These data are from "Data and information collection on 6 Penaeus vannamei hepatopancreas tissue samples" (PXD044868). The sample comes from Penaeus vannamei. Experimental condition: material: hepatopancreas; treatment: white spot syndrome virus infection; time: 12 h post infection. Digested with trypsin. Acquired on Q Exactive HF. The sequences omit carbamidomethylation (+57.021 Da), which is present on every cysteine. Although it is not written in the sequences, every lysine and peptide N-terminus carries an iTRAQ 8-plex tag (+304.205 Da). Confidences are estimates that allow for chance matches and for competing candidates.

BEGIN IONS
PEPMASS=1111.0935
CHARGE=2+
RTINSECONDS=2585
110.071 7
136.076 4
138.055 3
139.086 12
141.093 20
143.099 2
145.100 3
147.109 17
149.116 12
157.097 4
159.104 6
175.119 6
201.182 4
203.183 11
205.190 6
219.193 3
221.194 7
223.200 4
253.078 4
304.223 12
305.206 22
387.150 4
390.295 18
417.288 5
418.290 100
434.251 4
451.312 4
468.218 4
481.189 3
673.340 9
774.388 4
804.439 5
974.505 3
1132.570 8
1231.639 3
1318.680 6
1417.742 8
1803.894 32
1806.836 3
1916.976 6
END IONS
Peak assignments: 175.119 (y1); 673.340 (y6); 774.388 (y7); 974.505 (y9); 1132.570 (y11); 1231.639 (y12); 1318.680 (y13); 1417.742 (y14); 1803.894 (y18); 804.439 (b5); 157.097 (int. VG); 387.150 (int. PSSD)
Assignment: LPSSDVSVGTTVTPTGWGR
ID confidence: firm
Elemental formula: C90[13C]7H157N26[15N]O32
Calculated mass: 2220.1693 Da
Matched intensity: 23%
Backbone bonds with an ion: 9 of 18
Observed mass: 2220.172 Da
Stretches of unproven order: P2-D5, G9-T10, T11-V12, P14-G18